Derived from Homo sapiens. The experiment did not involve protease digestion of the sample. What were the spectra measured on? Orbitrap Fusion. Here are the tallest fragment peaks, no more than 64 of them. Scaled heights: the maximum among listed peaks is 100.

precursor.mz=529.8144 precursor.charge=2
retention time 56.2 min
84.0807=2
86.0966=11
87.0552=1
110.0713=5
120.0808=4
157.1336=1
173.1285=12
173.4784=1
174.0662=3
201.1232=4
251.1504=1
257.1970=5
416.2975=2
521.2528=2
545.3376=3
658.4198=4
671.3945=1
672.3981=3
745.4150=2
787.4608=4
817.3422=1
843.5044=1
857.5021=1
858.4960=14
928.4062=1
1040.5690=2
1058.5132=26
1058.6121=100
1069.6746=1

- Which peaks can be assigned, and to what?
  {"416.2975": "y_3+", "545.3376": "y_4+", "658.4198": "y_5+", "787.4608": "y_6+", "858.4960": "y_7+", "201.1232": "b_2+", "173.1285": "a_2+", "1058.6121": "p+", "84.0807": "imm. K-NH3", "86.0966": "imm. L/I"}

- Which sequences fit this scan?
  SLAELEKRL
Estimated confidence: 0.99
Next best: none in contention

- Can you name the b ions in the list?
  b2.

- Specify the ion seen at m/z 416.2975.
  m/z 416.2975 = y_3+; the last 3 residues (KRL), charge 1+.